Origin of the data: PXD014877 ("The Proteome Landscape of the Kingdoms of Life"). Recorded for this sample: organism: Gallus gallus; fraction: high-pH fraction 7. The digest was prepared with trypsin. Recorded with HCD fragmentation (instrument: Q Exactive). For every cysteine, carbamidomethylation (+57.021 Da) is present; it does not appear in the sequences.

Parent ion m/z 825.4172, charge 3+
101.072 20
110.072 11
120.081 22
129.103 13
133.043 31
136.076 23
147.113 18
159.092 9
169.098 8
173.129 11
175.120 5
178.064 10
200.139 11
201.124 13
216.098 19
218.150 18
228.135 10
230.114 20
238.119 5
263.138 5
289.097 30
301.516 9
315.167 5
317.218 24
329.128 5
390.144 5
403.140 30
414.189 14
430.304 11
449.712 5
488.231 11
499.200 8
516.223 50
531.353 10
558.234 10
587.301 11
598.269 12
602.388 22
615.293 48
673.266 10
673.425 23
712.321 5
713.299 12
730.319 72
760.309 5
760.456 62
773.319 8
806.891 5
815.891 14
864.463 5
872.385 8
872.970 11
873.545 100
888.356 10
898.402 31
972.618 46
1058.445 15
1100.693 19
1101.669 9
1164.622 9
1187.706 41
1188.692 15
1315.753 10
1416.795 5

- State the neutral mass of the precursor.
  The expression (m/z − 1.00728) × 3 evaluates to 2473.230 Da.

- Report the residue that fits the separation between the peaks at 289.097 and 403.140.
  A residue mass of 114.043, that of asparagine (N), matches the observed gap of 114.043.

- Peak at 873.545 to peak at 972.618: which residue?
  Subtraction gives 99.073, which matches the residue mass of valine (V) (99.068).

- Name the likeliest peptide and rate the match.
  CQNLVDPACTQSQVLSAATIVAK, firm

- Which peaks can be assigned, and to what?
  873.545 -> y9; 730.319 -> b6; 760.456 -> y8; 516.223 -> b4; 615.293 -> b5; 972.618 -> y10; 1187.706 -> y12; 898.402 -> b8; 133.043 -> a1; 289.097 -> b2; 403.140 -> b3; 317.218 -> y3; 673.425 -> y7; 602.388 -> y6; 230.114 -> internal TQ; 101.072 -> imm Q; 216.098 -> internal QS; 218.150 -> y2; 147.113 -> y1; 1058.445 -> b9; 129.103 -> y1-18; 201.124 -> y2-17; 598.269 -> b5-17; 713.299 -> b6-17; 430.304 -> y4; 488.231 -> a4; 872.970 -> y17^2; 200.139 -> y2-18; 587.301 -> a5; 558.234 -> internal PACTQ; 228.135 -> internal NL; 531.353 -> y5; 1315.753 -> y13; 499.200 -> b4-17; 169.098 -> internal PA; 1416.795 -> y14; 315.167 -> internal SQV; 329.128 -> internal PAC; 864.463 -> y17-17^2; 390.144 -> internal CTQ

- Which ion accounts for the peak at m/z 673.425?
  m/z 673.425 = y7; the last 7 residues (AATIVAK), charge 1+.

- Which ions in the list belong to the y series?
  y1, y2, y3, y4, y5, y6, y7, y8, y9, y10, y12, y13, y14 and y17.

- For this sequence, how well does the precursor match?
  The error is -0.3 ppm, given a calculated m/z of 825.4174.

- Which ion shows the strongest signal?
  You are looking at y9 at m/z 873.545, which corresponds to the last 9 residues (LSAATIVAK), charge 1+.